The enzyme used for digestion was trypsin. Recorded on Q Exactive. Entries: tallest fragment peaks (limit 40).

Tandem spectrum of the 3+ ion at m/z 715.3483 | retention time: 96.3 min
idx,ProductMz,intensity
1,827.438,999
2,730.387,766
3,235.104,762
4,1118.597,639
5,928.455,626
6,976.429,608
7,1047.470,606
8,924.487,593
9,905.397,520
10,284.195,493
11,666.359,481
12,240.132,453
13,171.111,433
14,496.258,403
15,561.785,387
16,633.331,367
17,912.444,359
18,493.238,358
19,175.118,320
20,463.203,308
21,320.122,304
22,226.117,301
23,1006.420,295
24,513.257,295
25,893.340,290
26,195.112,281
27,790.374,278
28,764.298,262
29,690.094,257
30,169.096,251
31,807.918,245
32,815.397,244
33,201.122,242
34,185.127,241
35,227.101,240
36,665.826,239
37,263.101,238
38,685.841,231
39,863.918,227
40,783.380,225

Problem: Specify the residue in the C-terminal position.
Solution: It is arginine (R).

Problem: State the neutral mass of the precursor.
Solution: 2143.023 Da, i.e. (m/z − 1.00728) × 3.

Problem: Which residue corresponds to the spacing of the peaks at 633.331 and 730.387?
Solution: The gap comes to 97.056. The residue that fits is proline (P), residue mass 97.053.

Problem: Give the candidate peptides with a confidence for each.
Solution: DFGLGQRAT(ph)PPPPPPPTYR
Probability: 0.99

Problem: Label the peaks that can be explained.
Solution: 171.111 is internal-GL; 175.118 is y1; 195.112 is internal-PP; 235.104 is a2; 263.101 is b2; 320.122 is b3; 513.257 is b10-98^2; 561.785 is b11-98^2; 633.331 is y5; 730.387 is y6; 827.438 is y7; 924.487 is y8; 928.455 is b9-98; 1118.597 is y10

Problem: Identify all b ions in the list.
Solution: b2 and b3.